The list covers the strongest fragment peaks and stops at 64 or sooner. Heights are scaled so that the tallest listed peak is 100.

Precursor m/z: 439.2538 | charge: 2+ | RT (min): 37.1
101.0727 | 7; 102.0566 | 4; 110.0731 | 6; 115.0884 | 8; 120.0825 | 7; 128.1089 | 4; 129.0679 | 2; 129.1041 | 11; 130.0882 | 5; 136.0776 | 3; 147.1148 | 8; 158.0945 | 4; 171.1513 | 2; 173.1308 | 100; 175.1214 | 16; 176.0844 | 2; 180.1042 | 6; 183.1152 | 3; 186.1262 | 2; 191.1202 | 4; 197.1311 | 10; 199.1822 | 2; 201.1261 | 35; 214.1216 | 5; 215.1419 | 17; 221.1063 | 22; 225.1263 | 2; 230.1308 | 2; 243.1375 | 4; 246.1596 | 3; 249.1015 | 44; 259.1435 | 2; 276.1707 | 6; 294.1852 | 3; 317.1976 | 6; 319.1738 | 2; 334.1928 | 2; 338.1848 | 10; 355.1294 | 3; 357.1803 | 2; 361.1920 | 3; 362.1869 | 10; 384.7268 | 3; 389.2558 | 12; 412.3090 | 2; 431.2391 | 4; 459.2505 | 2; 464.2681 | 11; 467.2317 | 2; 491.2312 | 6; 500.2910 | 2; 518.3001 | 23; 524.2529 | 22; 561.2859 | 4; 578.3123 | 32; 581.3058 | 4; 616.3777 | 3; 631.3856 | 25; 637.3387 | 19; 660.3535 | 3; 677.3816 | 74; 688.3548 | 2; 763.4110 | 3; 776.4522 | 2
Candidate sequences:
* TVVNFAAR: confident
Mods: none; Chemical formula: C39H64N12O11; Precursor error: +12.9 ppm
Peak assignments:
  175.1214 y1
  246.1596 y2
  317.1976 y3
  464.2681 y4
  578.3123 y5
  677.3816 y6
  776.4522 y7
  201.1261 b2
  158.0945 y1-17
  561.2859 y5-17
  660.3535 y6-17
  183.1152 b2-18
  173.1308 a2
  186.1262 internal VN-28
  214.1216 internal VN
  361.1920 internal VNF
  120.0825 imm. F

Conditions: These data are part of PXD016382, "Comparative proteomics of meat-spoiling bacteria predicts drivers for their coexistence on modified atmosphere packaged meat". Five meat-spoiling bacteria (Brochothrix thermosphacta and four lactic acid bacteria of the genera Carnobacterium and Leuconostoc) were grown in a meat simulation medium under constant aeration with air, 100% N2, 30% CO2/70% O2 or 30% CO2/70% N2. The study asks how oxygen and carbon dioxide reshape each species' proteome, using label-free quantitative proteomics of exponential-phase cells from triplicate cultures. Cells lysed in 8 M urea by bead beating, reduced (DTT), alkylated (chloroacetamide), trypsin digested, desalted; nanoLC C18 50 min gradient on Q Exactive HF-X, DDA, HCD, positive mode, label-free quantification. Recorded for this sample: material: bacterial cells; medium: meat simulation medium; time: exponential growth phase. Proteolysis: trypsin. Acquired on Q Exactive HF-X with HCD.